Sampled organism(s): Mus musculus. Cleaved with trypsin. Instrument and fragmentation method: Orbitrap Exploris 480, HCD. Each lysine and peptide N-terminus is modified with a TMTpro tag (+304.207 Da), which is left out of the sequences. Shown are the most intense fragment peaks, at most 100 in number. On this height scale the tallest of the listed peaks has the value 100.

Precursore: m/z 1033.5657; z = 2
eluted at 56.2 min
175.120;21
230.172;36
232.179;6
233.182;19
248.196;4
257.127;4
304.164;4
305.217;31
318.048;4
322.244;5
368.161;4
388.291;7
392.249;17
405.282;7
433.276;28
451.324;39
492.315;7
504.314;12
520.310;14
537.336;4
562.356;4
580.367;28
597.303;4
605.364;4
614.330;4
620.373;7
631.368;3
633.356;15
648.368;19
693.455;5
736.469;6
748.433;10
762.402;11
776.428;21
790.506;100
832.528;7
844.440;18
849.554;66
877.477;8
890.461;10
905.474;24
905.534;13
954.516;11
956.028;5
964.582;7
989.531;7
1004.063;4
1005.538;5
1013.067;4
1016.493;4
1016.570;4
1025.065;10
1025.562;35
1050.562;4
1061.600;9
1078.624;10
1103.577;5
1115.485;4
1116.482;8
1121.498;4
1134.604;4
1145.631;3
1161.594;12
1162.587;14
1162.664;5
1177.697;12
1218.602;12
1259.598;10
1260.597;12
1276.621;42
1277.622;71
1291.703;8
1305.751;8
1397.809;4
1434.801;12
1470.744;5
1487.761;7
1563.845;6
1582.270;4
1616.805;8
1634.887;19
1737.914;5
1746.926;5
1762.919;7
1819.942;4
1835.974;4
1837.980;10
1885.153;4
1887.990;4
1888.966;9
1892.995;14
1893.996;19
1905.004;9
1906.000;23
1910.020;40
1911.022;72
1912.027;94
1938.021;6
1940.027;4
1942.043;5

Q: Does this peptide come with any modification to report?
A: None to report.

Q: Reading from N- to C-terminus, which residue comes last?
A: The residue is lysine (K).

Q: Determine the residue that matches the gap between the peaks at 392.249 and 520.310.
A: Delta = 128.061; match: glutamine (Q) (residue mass 128.059).

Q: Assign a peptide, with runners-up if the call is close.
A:
* SQQQEQQDPLEK (0.99)

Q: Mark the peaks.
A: y4 790.506; b8 1276.621; y1 451.324; whole tag 305.217; y2 580.367; b5 905.474; b4 776.428; b3 648.368; b1 392.249; b2 520.310; y5 905.534; b8-NH3 iso1 1260.597; b7 1161.594; b8-NH3 1259.598; a4 748.433; a5 877.477; a2 492.315; a3 620.373; y3 693.455; y2-H2O 562.356; y6-NH3 1016.570
Apparently also in the isolation window: QAEEQVNDLKER, 2+, precursor 1034.08. Ions: y1 175.120; y2 304.164; b2 504.314; b3 633.356; y3 736.469; b4 762.402; y4 849.554; b5 890.461; y5 964.582; b6 989.531; y6 1078.624; b7 1103.577; y7 1177.697; b8 1218.602; y8 1305.751; y9 1434.801; y10 1563.845; y11 1634.887